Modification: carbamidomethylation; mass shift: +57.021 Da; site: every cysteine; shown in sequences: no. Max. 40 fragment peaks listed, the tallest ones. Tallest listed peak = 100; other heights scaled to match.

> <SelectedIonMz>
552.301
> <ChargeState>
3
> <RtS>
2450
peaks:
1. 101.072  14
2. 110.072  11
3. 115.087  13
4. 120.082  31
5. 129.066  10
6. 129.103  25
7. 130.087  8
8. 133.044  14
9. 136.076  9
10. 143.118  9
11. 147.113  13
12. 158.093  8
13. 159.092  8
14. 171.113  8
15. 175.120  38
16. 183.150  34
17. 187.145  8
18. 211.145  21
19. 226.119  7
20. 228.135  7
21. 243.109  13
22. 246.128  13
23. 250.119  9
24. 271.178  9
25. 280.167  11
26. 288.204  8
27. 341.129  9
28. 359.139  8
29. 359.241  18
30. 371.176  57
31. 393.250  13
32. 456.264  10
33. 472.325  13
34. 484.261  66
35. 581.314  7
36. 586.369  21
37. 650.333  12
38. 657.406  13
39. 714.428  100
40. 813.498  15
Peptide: PICLPCTVGANLALR
Conf.: 99%
Formula: C71H123N21O20S2 | Matched intensity: 71% | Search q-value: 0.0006 | Source protein: Complement C2 (C2, A0A3Q2IDE0) | Species: Equus caballus
Labelled peaks: 101.072 int(GA-28) | 129.066 int(GA) | 133.044 immonium C(cam) | 158.093 y1-17 | 175.120 y1 | 183.150 a2 | 211.145 b2 | 228.135 int(NL) | 243.109 int(GAN) | 271.178 y2-17 | 288.204 y2 | 341.129 int(PCT-18) | 359.139 int(PCT) | 359.241 y3 | 371.176 b3 | 456.264 a4 | 472.325 y4 | 484.261 b4 | 581.314 b5 | 586.369 y5 | 657.406 y6 | 714.428 y7 | 813.498 y8

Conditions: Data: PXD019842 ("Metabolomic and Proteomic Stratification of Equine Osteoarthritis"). The material is from Equus caballus. Conditions of this sample: material: synovial fluid; extract: native (no depletion). The digest was prepared with trypsin. The instrument used was Q Exactive.